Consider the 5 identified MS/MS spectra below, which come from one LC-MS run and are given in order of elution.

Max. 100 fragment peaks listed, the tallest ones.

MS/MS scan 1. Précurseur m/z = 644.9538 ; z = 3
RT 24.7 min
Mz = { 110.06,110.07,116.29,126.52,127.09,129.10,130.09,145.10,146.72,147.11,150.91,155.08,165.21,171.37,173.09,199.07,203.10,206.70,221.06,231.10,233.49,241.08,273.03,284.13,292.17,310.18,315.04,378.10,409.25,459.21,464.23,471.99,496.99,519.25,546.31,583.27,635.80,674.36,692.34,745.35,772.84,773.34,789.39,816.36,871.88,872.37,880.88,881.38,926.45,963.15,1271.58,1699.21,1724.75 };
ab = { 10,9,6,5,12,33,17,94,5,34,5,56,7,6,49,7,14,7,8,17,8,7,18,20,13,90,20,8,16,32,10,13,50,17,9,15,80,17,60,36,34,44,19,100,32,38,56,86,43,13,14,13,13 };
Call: ATESC(+57.02)LSEQ(+0.98)HDQHVYK, almost certain, 99%
Elemental formula: C80H121N23O31S; Theoretical neutral mass: 1931.8320 Da; Order not fixed by the main ion series: A1-T2, C5-L6, S7-Q9
Assignments: [(147.11, "y_1+"), (310.18, "y_2+"), (409.25, "y_3+"), (546.31, "y_4+"), (674.36, "y_5+"), (789.39, "y_6+"), (926.45, "y_7+"), (1271.58, "y_10+"), (772.84, "y_12++"), (816.36, "y_13++"), (880.88, "y_14++"), (173.09, "b_2+"), (129.10, "y_1-H2O+"), (130.09, "y_1-NH3+"), (292.17, "y_2-H2O+"), (519.25, "y_8-H2O++"), (871.88, "y_14-H2O++"), (872.37, "y_14-NH3++"), (155.08, "b_2-H2O+"), (284.13, "b_3-H2O+"), (145.10, "a_2+"), (203.10, "internal-TE-CO"), (231.10, "internal-TE"), (459.21, "internal-LSEQ(+0.98)"), (110.07, "imm H"), (773.34, "y_12++ 13C"), (881.38, "y_14++ 13C")]

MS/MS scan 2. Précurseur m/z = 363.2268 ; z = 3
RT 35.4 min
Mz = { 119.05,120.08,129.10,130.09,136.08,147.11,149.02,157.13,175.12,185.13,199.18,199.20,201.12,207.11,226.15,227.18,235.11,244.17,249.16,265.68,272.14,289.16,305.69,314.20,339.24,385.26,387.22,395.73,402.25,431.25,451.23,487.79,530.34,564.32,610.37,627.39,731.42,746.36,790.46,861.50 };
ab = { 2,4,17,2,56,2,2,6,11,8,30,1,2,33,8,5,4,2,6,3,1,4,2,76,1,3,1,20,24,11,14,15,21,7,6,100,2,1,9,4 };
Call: LLAYPKLNR, almost certain, 99%
Elemental formula: C51H86N14O12; Theoretical neutral mass: 1086.6550 Da; Order not fixed by the main ion series: none
Assignments: [(175.12, "y_1+"), (289.16, "y_2+"), (402.25, "y_3+"), (530.34, "y_4+"), (265.68, "y_4++"), (627.39, "y_5+"), (314.20, "y_5++"), (790.46, "y_6+"), (395.73, "y_6++"), (861.50, "y_7+"), (431.25, "y_7++"), (487.79, "y_8++"), (227.18, "b_2+"), (272.14, "y_2-NH3+"), (610.37, "y_5-NH3+"), (305.69, "y_5-NH3++"), (387.22, "y_6-NH3++"), (199.18, "a_2+"), (157.13, "internal-LA-CO"), (185.13, "internal-LA"), (207.11, "internal-AY-CO"), (226.15, "internal-PK"), (235.11, "internal-AY"), (339.24, "internal-PKL"), (136.08, "imm Y")]

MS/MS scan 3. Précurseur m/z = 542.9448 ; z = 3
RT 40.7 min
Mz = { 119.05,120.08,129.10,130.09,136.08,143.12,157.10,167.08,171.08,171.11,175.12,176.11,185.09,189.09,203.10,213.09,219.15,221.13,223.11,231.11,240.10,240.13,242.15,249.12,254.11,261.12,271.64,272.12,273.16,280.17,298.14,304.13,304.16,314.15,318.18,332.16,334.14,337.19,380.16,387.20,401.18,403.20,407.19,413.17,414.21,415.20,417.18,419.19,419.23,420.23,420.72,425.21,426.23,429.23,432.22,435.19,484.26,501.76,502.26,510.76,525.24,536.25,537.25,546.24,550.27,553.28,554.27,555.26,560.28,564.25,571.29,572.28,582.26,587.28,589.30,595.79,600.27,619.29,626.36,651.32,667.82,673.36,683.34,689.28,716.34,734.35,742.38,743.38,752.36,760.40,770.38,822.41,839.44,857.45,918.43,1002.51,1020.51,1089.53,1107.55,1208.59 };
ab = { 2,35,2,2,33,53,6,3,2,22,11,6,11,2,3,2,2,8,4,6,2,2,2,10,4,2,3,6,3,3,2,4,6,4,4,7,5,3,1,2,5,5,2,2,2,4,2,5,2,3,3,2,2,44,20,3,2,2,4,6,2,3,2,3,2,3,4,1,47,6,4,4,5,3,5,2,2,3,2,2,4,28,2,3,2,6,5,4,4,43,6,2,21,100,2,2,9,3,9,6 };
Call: AVFTTSYPSLQQER, almost certain, 99%
Elemental formula: C72H111N19O24; Theoretical neutral mass: 1625.8049 Da; Order not fixed by the main ion series: A1-V2
Assignments: [(175.12, "y_1+"), (304.16, "y_2+"), (432.22, "y_3+"), (560.28, "y_4+"), (673.36, "y_5+"), (337.19, "y_5++"), (760.40, "y_6+"), (857.45, "y_7+"), (429.23, "y_7++"), (1020.51, "y_8+"), (510.76, "y_8++"), (1107.55, "y_9+"), (1208.59, "y_10+"), (171.11, "b_2+"), (318.18, "b_3+"), (419.23, "b_4+"), (770.38, "b_7+"), (414.21, "y_3-H2O+"), (415.20, "y_3-NH3+"), (271.64, "y_4-H2O++"), (742.38, "y_6-H2O+"), (743.38, "y_6-NH3+"), (839.44, "y_7-H2O+"), (420.72, "y_7-NH3++"), (1002.51, "y_8-H2O+"), (501.76, "y_8-H2O++"), (1089.53, "y_9-H2O+"), (595.79, "y_10-H2O++"), (502.26, "b_5-H2O+"), (589.30, "b_6-H2O+"), (752.36, "b_7-H2O+"), (143.12, "a_2+"), (157.10, "internal-PS-CO"), (167.08, "internal-PS-H2O"), (171.08, "internal-TS-H2O"), (185.09, "internal-PS"), (189.09, "internal-TS"), (203.10, "internal-TT"), (221.13, "internal-FT-CO"), (231.11, "internal-FT-H2O"), (242.15, "internal-LQ"), (249.12, "internal-FT"), (261.12, "internal-YP"), (426.23, "internal-PSLQ"), (435.19, "internal-SYPS"), (683.34, "internal-PSLQQE"), (120.08, "imm F"), (136.08, "imm Y")]

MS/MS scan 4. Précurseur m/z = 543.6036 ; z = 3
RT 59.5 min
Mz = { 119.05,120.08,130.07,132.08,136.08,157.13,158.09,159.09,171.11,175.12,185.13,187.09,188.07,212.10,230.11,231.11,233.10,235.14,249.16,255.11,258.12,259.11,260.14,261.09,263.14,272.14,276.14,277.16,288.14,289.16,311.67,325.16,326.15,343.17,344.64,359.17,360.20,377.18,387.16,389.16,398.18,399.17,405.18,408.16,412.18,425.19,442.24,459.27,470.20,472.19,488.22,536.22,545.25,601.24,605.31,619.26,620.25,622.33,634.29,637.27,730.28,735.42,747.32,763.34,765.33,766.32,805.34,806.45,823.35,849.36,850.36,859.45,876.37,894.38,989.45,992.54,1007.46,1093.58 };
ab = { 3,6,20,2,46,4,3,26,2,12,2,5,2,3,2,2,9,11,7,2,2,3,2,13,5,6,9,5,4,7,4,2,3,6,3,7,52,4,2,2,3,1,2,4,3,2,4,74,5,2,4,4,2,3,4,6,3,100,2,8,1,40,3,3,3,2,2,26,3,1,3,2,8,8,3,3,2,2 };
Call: MEFQTWALYVANR, almost certain, 99%
Elemental formula: C75H109N19O20S; Theoretical neutral mass: 1627.7817 Da; Order not fixed by the main ion series: M1-E2
Assignments: [(175.12, "y_1+"), (289.16, "y_2+"), (360.20, "y_3+"), (459.27, "y_4+"), (622.33, "y_5+"), (311.67, "y_5++"), (735.42, "y_6+"), (806.45, "y_7+"), (992.54, "y_8+"), (1093.58, "y_9+"), (261.09, "b_2+"), (408.16, "b_3+"), (536.22, "b_4+"), (637.27, "b_5+"), (823.35, "b_6+"), (894.38, "b_7+"), (1007.46, "b_8+"), (158.09, "y_1-NH3+"), (272.14, "y_2-NH3+"), (343.17, "y_3-NH3+"), (442.24, "y_4-NH3+"), (605.31, "y_5-NH3+"), (619.26, "b_5-H2O+"), (805.34, "b_6-H2O+"), (876.37, "b_7-H2O+"), (989.45, "b_8-H2O+"), (233.10, "a_2+"), (157.13, "internal-AL-CO"), (171.11, "internal-VA"), (185.13, "internal-AL"), (212.10, "internal-QT-H2O"), (230.11, "internal-QT"), (235.14, "internal-YV-CO"), (249.16, "internal-LY-CO"), (258.12, "internal-WA"), (260.14, "internal-TW-CO"), (263.14, "internal-YV"), (276.14, "internal-FQ"), (277.16, "internal-LY"), (288.14, "internal-TW"), (359.17, "internal-TWA"), (377.18, "internal-FQT"), (387.16, "internal-EFQ-H2O"), (405.18, "internal-EFQ"), (120.08, "imm F"), (136.08, "imm Y"), (159.09, "imm W")]

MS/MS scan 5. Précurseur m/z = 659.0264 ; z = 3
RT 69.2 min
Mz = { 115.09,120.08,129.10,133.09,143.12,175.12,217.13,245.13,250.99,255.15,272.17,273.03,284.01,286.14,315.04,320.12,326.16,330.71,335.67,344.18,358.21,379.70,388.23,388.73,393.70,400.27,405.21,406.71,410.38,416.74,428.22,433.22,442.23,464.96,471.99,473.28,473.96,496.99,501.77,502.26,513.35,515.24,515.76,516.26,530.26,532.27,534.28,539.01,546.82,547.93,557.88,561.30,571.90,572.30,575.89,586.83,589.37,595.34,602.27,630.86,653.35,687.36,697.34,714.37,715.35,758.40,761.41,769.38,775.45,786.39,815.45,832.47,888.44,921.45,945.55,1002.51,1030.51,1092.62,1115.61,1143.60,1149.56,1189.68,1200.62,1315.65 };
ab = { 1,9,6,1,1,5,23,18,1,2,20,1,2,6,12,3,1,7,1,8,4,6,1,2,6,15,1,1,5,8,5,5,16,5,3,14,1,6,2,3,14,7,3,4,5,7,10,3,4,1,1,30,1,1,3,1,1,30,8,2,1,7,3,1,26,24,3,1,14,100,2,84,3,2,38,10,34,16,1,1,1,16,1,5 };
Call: WRGDSLAPFLGDFLKPR, almost certain, 98%
Elemental formula: C93H139N25O23; Theoretical neutral mass: 1974.0476 Da; Order not fixed by the main ion series: W1-D4
Assignments: [(175.12, "y_1+"), (272.17, "y_2+"), (400.27, "y_3+"), (513.35, "y_4+"), (330.71, "y_5++"), (775.45, "y_6+"), (388.23, "y_6++"), (832.47, "y_7+"), (416.74, "y_7++"), (945.55, "y_8+"), (473.28, "y_8++"), (1092.62, "y_9+"), (546.82, "y_9++"), (1189.68, "y_10+"), (595.34, "y_10++"), (630.86, "y_11++"), (515.24, "b_4+"), (602.27, "b_5+"), (715.35, "b_6+"), (786.39, "b_7+"), (393.70, "b_7++"), (442.23, "b_8++"), (1030.51, "b_9+"), (515.76, "b_9++"), (1143.60, "b_10+"), (572.30, "b_10++"), (1200.62, "b_11+"), (1315.65, "b_12+"), (255.15, "y_2-NH3+"), (815.45, "y_7-NH3+"), (586.83, "y_10-NH3++"), (326.16, "b_2-NH3+"), (697.34, "b_6-H2O+"), (433.22, "b_8-H2O++"), (687.36, "a_6+"), (758.40, "a_7+"), (1002.51, "a_9+"), (653.35, "precursor-NH3+++"), (217.13, "internal-PF-CO"), (245.13, "internal-PF"), (286.14, "internal-LGD"), (320.12, "internal-GDF"), (358.21, "internal-PFL"), (530.26, "internal-PFLGD"), (120.08, "imm F")]

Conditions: Origin (species): Homo sapiens. Protease for the digest: trypsin. Ions fragmented via HCD.